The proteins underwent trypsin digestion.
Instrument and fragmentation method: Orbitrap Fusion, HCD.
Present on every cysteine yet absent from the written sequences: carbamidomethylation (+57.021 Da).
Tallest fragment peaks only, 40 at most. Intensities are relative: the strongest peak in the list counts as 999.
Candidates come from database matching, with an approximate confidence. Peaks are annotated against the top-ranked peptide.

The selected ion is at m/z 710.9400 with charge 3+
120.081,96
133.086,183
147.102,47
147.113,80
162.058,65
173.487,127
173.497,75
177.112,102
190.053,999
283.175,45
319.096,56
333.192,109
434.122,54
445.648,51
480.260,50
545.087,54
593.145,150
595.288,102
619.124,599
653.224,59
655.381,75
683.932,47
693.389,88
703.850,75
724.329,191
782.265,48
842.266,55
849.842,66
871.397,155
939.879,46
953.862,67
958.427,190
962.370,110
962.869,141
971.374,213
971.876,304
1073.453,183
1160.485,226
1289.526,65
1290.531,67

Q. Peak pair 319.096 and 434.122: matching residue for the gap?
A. The interval measures 115.026 and matches aspartate (D), residue mass 115.027.

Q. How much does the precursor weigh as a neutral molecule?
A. A neutral mass of 2129.798 Da follows from (m/z − 1.00728) × 3.

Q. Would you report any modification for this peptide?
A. Yes, namely acetylation on the N-terminus, oxidation on M1 and oxidation on M6.

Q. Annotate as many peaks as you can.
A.
mz,ion
147.11,y1+
333.19,y2+
480.26,y3+
595.29,y4+
724.33,y5+
871.40,y6+
958.43,y7+
1073.45,y8+
1160.49,y9+
1289.53,y10+
971.37,y15++
190.05,b1+
319.10,b2+
434.12,b3+
842.27,b6+
962.37,y15-H2O++
962.87,y15-NH3++
162.06,a1+
120.08,Imm-F
971.88,y15++ 13C
1290.53,y10+ 13C

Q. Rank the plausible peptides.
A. [+42.0106]-M[+15.9949]EDFNM[+15.9949]ESDSFEDFWK (confident, 99%)